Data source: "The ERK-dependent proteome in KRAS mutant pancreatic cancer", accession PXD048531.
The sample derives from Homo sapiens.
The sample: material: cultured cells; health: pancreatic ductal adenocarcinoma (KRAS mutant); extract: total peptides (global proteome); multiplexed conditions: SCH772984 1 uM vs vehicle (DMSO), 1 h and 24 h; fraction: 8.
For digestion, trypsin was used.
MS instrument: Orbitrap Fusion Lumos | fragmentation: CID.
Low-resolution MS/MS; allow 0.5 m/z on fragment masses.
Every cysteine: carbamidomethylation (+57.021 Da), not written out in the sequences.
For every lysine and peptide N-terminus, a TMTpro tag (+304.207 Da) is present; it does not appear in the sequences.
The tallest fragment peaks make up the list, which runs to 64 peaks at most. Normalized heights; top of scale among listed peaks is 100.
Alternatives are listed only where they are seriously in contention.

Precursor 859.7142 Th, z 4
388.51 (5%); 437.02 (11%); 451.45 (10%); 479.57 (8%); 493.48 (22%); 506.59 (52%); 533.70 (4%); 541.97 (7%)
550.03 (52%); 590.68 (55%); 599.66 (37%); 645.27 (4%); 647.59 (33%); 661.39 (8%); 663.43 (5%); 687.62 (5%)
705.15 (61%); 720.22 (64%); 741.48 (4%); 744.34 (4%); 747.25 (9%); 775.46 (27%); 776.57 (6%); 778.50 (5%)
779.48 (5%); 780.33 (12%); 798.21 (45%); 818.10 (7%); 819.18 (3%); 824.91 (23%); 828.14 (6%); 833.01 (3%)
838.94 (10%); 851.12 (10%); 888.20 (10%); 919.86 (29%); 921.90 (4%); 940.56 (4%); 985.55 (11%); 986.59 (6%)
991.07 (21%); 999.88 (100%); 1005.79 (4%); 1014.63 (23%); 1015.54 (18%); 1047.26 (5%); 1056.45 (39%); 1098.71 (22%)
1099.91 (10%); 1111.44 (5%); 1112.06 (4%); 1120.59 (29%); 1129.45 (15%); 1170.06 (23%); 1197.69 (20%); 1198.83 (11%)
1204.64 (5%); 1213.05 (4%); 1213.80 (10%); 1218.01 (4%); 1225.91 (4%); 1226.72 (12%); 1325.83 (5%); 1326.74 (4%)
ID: DLQNPIIVQLCDQWDNPAPVQHVK
Probability: 99%
Other contenders: none
Modifications: only the fixed ones; Elemental formula: C141[13C]14H245N37[15N]4O44S; Mass error: +0.3 ppm; Share of listed intensity explained: 74%; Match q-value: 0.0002; Source protein: Structural maintenance of chromosomes flexible hinge domain-containing protein 1 (SMCHD1, A6NHR9); Residues whose order the peaks leave open: D1-Q3, P5-I6, C11-Q13, P19-Q21, H22-V23
Fragment annotation: 451.45 y1 +K, 687.62 y3 +HV, 506.59 y6 2+ +PVQ, 541.97 y7 2+ +A, 590.68 y8 2+ +P, 647.59 y9 2+ +N, 705.15 y10 2+ +D, 798.21 y11 2+ +W, 999.88 y14 2+ +CDQ, 1056.45 y15 2+ +L, 747.25 y16 3+ +Q, 1170.06 y17 2+ +V, 780.33 y17 3+, 888.20 y20 3+ +PII, 661.39 b3 +DLQ, 775.46 b4 +N, 985.55 b6 +PI, 493.48 b6 2+, 1098.71 b7 +I, 1197.69 b8 +V, 599.66 b8 2+, 1325.83 b9 +Q, 720.22 b10 2+ +L, 1014.63 b14 2+, 1129.45 b16 2+ +DN, 1213.05 b18 2+ +PA, 550.03 b7 2+ or y2, 776.57 b4 13C, 986.59 b6 13C, 1198.83 b8 13C, 1326.74 b9 13C